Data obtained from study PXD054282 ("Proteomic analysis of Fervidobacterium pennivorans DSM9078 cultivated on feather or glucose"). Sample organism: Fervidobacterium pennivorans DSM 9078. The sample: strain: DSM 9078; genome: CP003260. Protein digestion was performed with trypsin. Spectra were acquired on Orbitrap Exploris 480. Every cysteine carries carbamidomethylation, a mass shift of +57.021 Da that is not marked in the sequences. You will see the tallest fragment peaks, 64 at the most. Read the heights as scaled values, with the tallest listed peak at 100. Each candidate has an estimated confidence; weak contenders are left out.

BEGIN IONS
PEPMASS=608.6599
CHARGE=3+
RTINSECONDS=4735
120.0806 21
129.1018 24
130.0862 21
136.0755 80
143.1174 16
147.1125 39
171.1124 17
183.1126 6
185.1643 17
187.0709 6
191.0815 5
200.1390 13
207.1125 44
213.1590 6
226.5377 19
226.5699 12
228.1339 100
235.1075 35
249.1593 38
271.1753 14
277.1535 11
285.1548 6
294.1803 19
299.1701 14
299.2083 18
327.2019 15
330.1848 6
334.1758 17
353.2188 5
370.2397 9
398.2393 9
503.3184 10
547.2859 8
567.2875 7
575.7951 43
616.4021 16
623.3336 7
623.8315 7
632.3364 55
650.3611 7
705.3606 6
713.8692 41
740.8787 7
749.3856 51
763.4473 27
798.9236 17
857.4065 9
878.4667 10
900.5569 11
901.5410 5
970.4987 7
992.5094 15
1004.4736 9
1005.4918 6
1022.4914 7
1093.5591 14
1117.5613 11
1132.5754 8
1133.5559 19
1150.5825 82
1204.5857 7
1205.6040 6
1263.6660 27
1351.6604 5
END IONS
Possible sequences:
1. GGLVAYLGTNDLREAFK (almost certain, 99%)
Modified residues: none
Mass error: +0.1 ppm
Intensity explained: 80%
Cleavages seen: 13 of 16
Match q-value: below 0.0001
Neutral mass: 1822.958 Da
Stretches of unproven order: G1-L3, R13-E14
Assignments:
- 147.1125: y(1)
- 294.1803: y(2)
- 183.1126: y(3)++
- 650.3611: y(5)
- 763.4473: y(6)
- 878.4667: y(7)
- 992.5094: y(8)
- 1093.5591: y(9)
- 547.2859: y(9)++
- 1150.5825: y(10)
- 575.7951: y(10)++
- 1263.6660: y(11)
- 632.3364: y(11)++
- 713.8692: y(12)++
- 749.3856: y(13)++
- 798.9236: y(14)++
- 228.1339: b(3)
- 327.2019: b(4)
- 398.2393: b(5)
- 129.1018: y(1)-H2O
- 130.0862: y(1)-NH3
- 277.1535: y(2)-NH3
- 1132.5754: y(10)-H2O
- 1133.5559: y(10)-NH3
- 567.2875: y(10)-NH3++
- 623.3336: y(11)-H2O++
- 705.3606: y(12)-NH3++
- 740.8787: y(13)-NH3++
- 200.1390: a(3)
- 299.2083: a(4)
- 143.1174: internal-GL-CO
- 171.1124: internal-GL
- 185.1643: internal-LV-CO
- 207.1125: internal-AY-CO
- 213.1590: internal-LV
- 235.1075: internal-AY
- 334.1758: internal-VAY
- 120.0806: Imm-F
- 136.0755: Imm-Y
- 623.8315: y(11)-H2O++ 13C